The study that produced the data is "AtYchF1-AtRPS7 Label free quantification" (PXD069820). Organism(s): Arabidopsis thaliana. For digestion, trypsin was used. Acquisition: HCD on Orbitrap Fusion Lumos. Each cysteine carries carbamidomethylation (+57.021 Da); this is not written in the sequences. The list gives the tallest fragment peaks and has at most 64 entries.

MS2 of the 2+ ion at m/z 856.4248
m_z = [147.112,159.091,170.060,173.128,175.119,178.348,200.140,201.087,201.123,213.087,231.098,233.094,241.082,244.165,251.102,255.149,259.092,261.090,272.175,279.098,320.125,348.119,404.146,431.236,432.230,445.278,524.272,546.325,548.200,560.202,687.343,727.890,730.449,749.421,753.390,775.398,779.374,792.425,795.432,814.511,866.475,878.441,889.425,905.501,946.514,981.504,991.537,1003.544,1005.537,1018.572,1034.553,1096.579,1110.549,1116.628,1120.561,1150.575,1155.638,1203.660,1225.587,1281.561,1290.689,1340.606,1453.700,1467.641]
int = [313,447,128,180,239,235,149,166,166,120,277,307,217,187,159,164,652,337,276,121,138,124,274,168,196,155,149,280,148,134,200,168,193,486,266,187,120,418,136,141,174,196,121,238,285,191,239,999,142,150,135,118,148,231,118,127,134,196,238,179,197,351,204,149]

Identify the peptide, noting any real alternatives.
EEYSSIGSEALTNALK (confidence 0.99)

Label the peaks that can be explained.
1003.544: y10 | 259.092: b2 | 147.112: y1 | 946.514: y9 | 546.325: y5 | 231.098: a2 | 404.146: b3-18 | 1116.628: y11 | 241.082: b2-18 | 1290.689: y13 | 1203.660: y12 | 730.449: y7 | 445.278: y4

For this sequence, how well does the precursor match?
A theoretical m/z of 856.4229 puts the error at +2.2 ppm.